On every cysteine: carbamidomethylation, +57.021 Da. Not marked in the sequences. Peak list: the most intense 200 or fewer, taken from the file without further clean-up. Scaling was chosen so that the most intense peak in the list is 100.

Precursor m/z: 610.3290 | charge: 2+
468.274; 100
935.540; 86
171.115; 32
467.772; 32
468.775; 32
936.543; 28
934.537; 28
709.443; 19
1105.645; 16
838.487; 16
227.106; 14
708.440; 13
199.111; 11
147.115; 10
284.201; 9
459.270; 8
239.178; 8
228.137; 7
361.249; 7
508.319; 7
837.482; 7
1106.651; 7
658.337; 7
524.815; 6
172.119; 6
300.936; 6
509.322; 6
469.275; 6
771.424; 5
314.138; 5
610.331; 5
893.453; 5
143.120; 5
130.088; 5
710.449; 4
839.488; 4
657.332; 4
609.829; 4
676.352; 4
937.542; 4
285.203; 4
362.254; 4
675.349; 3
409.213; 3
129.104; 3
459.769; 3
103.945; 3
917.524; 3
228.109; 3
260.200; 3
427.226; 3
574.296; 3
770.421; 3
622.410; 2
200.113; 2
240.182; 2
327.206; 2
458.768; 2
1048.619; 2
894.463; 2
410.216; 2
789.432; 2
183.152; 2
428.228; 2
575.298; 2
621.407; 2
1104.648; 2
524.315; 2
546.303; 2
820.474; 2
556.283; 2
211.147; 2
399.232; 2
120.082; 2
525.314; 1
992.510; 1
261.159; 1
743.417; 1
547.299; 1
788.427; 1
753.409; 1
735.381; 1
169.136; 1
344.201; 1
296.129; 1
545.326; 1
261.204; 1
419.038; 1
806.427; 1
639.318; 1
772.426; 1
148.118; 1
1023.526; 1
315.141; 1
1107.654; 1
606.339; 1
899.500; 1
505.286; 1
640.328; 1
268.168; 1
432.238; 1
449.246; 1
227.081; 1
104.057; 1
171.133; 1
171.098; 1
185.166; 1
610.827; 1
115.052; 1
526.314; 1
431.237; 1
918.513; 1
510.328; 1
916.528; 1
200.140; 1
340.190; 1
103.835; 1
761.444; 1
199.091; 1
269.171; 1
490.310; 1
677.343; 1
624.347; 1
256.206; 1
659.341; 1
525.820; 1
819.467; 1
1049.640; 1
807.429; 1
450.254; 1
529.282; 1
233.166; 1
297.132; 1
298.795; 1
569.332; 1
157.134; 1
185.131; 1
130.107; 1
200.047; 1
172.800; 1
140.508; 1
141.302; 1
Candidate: (carb)-ALVSATEMLNK (40%); another sequence or form (60%)
Matched peaks: 147.115 (y1), 228.137 (b2), 610.331 (p^2), 893.453 (y8), 130.088 (y1-17), 129.104 (y1-18), 327.206 (b3), 894.463 (y8 M+1), 261.159 (y2), 735.381 (y6), 148.118 (y1 M+1), 505.286 (y4), 610.827 (p^2 M+1), 115.052 (b1), 200.140 (a2), 130.107 (y1-18 M+1)

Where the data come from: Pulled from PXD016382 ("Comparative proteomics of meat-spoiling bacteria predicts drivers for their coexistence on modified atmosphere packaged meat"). The sample: material: bacterial cells; medium: meat simulation medium; time: exponential growth phase. Enzyme: trypsin. The peptide ions were fragmented by HCD; the mass spectrometer was Q Exactive HF-X.